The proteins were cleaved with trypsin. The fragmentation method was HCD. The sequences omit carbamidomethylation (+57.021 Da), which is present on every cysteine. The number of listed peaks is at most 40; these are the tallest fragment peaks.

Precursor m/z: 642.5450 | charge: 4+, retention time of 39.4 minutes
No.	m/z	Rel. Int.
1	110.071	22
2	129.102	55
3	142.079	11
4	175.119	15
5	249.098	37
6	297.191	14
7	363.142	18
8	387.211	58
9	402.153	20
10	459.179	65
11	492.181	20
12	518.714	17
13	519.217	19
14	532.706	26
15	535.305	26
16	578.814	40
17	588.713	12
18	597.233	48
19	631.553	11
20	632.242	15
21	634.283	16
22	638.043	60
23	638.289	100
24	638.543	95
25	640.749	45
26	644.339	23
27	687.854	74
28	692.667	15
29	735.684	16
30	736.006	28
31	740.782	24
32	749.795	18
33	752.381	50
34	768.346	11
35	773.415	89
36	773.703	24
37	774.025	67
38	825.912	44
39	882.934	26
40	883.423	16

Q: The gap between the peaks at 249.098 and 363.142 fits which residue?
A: The spacing comes out at 114.044. That corresponds to asparagine (N), residue mass 114.043.

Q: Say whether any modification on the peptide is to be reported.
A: Yes, list cyclisation to pyroglutamate on the N-terminus.

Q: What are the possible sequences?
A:
#1 (pyro)-QHNESSHNFESMSPAKPVQHHR (99%)

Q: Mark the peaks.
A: H immonium at 110.071; y1 at 175.119; b2 at 249.098; internal PAK at 297.191; b3 at 363.142; y6^2+ at 387.211; b7^2+ at 402.153; b8^2+ at 459.179; b4 at 492.181; b9^2+ at 532.706; y9^2+ at 535.305; y10^2+ at 578.814; b10-NH3^2+ at 588.713; b10^2+ at 597.233; b11-NH3^2+ at 632.242; precursor-H2O^4+ at 638.043; precursor-NH3^4+ at 638.289; precursor-NH3^4+ M+1 at 638.543; b11^2+ at 640.749; y11^2+ at 644.339; y12^2+ at 687.854; y18^3+ at 692.667; y19^3+ at 735.684; b13-H2O^2+ at 740.782; b13^2+ at 749.795; y13^2+ at 752.381; y6 at 773.415; y20^3+ at 773.703; y14^2+ at 825.912; y15^2+ at 882.934

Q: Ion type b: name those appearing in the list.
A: b2, b3, b4, b7, b8, b9, b10, b11 and b13.

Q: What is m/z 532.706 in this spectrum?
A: The signal at m/z 532.706 is annotated b9^2+: the first 9 residues (QHNESSHNF), charge 2+.

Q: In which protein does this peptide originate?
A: Sclerostin domain-containing protein 1 (SOSTDC1, Q6X4U4), residues 171 to 192.